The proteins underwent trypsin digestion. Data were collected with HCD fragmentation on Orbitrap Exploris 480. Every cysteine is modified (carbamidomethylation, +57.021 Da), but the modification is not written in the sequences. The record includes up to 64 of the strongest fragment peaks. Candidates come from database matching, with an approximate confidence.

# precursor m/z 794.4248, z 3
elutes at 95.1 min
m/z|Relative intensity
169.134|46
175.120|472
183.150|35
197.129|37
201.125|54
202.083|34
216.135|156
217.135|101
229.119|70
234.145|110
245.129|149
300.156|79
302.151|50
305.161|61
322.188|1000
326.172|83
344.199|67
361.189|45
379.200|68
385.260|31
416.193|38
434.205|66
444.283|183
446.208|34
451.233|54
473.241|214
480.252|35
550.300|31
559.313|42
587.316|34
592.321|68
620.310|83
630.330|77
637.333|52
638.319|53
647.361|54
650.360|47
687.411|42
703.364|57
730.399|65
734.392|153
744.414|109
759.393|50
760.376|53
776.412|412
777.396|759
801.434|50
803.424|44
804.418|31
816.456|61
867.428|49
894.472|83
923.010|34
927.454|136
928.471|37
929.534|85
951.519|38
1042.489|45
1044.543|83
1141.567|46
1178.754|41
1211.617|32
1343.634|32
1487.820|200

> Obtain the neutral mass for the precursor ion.
2380.253 Da, from (m/z − 1.00728) × 3.

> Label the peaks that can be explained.
y13 1487.820, y4 444.283, b2 216.135, y2 234.145, y13++ 744.414, y8 929.534, internal DPI 326.172, b8 894.472, b3 379.200, y6++ 344.199, y7 816.456, internal GPF 302.151, b3-H2O 361.189, y6 687.411, y5 559.313, y17++ 951.519, b4 480.252, y16++ 923.010, internal PGYQ 446.208, b11 1211.617

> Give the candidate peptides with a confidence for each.
1. SKYTGPFLPGYQLLEKDPISK - 90%